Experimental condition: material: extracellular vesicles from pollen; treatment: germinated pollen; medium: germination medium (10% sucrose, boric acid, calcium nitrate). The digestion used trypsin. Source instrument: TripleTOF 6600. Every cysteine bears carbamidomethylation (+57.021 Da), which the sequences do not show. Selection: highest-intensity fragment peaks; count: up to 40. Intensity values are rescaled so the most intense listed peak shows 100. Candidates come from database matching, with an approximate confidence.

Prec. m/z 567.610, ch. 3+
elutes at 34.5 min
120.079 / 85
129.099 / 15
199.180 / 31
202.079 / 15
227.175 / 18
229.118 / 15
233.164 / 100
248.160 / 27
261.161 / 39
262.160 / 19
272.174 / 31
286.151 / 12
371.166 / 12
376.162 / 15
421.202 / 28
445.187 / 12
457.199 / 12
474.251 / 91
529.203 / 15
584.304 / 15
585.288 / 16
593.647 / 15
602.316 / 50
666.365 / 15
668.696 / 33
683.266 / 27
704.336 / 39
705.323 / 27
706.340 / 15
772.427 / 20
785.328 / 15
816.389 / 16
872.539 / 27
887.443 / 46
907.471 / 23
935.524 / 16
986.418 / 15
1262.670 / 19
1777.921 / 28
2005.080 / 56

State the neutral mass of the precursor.
Mass (neutral) 1699.808 Da, computed as (m/z − 1.00728) × 3.

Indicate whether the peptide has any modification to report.
Modifications to report: none.

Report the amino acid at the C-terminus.
Lysine [K].

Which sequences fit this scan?
NSPWSELDGLQPETK
Probability correct: 0.99
Alternative assignments: none

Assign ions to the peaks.
474.251: y_4, 602.316: y_5, 887.443: y_8, 248.160: y_2, 683.266: b_6-H2O, 772.427: y_7, 585.288: y_5-NH3, 202.079: b_2, 229.118: y_4-NH3++, 584.304: y_5-H2O, 986.418: b_9

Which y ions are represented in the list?
y2, y4, y5, y7 and y8.